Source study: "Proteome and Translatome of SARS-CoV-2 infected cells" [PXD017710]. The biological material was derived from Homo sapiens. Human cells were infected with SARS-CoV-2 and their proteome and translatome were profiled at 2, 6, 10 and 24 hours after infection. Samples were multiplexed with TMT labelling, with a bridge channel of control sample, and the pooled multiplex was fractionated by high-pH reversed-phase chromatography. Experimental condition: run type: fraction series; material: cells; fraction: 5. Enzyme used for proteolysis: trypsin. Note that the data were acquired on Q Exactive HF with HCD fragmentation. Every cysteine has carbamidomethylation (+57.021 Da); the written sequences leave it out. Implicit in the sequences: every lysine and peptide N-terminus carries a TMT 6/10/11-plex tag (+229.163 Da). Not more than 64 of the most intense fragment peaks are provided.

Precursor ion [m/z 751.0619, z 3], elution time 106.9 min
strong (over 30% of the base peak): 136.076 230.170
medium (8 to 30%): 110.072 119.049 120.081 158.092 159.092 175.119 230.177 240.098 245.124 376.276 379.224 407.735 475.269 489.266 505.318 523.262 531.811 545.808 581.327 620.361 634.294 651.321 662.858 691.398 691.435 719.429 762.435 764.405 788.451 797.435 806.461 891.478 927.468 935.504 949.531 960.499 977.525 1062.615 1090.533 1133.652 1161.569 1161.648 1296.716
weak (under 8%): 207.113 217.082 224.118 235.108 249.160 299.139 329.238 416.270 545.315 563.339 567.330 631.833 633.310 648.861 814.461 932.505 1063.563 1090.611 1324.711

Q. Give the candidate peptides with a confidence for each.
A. LREEGYLAYYLQGGFSR [0.99]

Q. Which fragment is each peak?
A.
ion	m/z
imm. F	120.081
imm. Y	136.076
y1-17	158.092
y1	175.119
internal-AY-28	207.113
cleaved tag	230.170
internal-AY	235.108
y2-17	245.124
b4^2+	379.224
b5^2+	407.735
b6^2+	489.266
y5	523.262
b7^2+	545.808
b8^2+	581.327
y6-18	633.310
y6-17	634.294
y6	651.321
b9^2+	662.858
y7	764.405
b5-17	797.435
b5	814.461
y8	927.468
a6	949.531
b6-17	960.499
b6	977.525
a7	1062.615
y9	1090.533
b7	1090.611
a8	1133.652
y10	1161.569
b8	1161.648
a9	1296.716
b9	1324.711

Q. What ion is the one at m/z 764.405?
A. It is y7 at m/z 764.405: the last 7 residues (LQGGFSR), charge 1+.

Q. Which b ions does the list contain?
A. b4, b5, b6, b7, b8 and b9.

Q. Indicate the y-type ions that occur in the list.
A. y1, y5, y6, y7, y8, y9 and y10.

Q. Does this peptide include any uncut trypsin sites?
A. 1 (after R2).